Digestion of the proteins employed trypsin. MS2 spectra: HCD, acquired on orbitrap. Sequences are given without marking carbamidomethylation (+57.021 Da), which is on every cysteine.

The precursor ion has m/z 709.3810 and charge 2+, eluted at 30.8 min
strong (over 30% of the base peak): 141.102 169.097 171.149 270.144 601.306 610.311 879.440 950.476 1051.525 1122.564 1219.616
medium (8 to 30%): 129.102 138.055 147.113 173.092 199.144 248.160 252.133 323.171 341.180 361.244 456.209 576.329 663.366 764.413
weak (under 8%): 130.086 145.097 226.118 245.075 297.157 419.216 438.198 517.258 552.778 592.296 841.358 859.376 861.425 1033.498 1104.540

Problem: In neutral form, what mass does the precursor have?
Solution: The m/z less the proton mass (1.00728), all multiplied by 2, is 1416.747 Da.

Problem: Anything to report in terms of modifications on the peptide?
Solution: None.

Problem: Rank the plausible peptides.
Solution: VVPATADTSSQLTK [0.99]

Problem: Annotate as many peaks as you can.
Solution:
m/z 169.097: internal-PA
m/z 610.311: y12++
m/z 141.102: internal-PA-CO
m/z 1051.525: y10
m/z 171.149: a2
m/z 601.306: y12-H2O++
m/z 270.144: internal-PAT
m/z 879.440: y8
m/z 1219.616: y12
m/z 1122.564: y11
m/z 950.476: y9
m/z 199.144: b2
m/z 764.413: y7
m/z 248.160: y2
m/z 147.113: y1
m/z 663.366: y6
m/z 456.209: internal-PATAD
m/z 129.102: y1-H2O
m/z 361.244: y3
m/z 173.092: internal-AT
m/z 252.133: internal-PAT-H2O
m/z 341.180: internal-PATA
m/z 576.329: y5
m/z 145.097: internal-AT-CO
m/z 517.258: y10-H2O++
m/z 130.086: y1-NH3
m/z 552.778: y11-H2O++
m/z 861.425: y8-H2O